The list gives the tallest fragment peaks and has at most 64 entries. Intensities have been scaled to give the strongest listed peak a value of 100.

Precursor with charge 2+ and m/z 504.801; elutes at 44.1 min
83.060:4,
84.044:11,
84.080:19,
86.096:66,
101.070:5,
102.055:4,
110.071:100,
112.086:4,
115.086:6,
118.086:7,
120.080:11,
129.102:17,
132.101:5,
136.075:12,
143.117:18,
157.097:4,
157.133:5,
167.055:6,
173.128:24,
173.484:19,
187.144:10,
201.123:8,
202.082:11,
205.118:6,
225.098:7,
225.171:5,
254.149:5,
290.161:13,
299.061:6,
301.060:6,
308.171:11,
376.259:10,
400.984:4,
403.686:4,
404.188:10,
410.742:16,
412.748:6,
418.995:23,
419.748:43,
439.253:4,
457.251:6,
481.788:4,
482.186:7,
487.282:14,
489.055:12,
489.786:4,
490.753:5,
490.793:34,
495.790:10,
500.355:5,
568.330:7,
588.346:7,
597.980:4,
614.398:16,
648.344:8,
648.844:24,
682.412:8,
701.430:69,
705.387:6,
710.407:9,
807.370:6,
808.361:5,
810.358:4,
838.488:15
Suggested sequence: GLHSNVRLL (very strong, 99%)
Elemental formula: C44H77N15O12
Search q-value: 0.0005
Species: Homo sapiens
Stretches of unproven order: G1-L2, V6-L8
Assignments: immonium L/I (86.10) | immonium H (110.07) | immonium R-17 (112.09) | y1 (132.10) | a2 (143.12) | int(SN) (202.08) | int(HS) (225.10) | b3-18 (290.16) | b3 (308.17) | y7-18^2 (410.74) | y7^2 (419.75) | b8^2 (439.25) | int(SNVR) (457.25) | y4 (500.36) | y5 (614.40) | y6 (701.43) | y7 (838.49)

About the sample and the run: Species: Homo sapiens. Sample details: run type: fraction series; strain: SK-N-MC expressing HLA-A*02:01; material: cells; health: Ewing sarcoma; treatment: interferon gamma; dose: 100 IU/mL; time: 24 h; extract: HLA class I peptides (bb7.2 immunoprecipitation); fraction: 10. No protease step here; the peptides were measured undigested. Tandem mass spectra were obtained on Orbitrap Fusion by means of HCD fragmentation.